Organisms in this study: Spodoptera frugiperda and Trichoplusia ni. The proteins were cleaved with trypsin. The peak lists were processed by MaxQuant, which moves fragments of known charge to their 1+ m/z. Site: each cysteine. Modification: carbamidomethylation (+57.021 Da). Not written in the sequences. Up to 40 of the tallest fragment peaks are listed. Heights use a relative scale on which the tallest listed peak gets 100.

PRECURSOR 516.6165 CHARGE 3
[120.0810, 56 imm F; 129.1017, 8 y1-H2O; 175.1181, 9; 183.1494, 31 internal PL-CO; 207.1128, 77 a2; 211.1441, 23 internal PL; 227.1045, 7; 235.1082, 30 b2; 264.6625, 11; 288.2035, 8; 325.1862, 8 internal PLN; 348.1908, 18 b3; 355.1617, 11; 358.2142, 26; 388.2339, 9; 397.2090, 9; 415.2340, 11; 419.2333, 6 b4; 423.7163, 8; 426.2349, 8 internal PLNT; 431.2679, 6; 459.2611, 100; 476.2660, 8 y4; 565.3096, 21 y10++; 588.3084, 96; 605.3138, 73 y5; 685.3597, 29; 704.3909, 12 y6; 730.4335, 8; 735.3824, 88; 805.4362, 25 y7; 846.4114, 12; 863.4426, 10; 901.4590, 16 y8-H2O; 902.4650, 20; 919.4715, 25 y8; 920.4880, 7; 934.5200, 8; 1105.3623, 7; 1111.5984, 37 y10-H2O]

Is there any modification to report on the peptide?
None to report.

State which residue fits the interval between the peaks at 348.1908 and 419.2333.
A difference of 71.0425 is observed; it matches alanine (A), residue mass 71.0371.

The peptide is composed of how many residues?
The peptide is 14 residues long.

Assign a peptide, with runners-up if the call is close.
SFLAPLNTVEESLK
Conf.: 0.99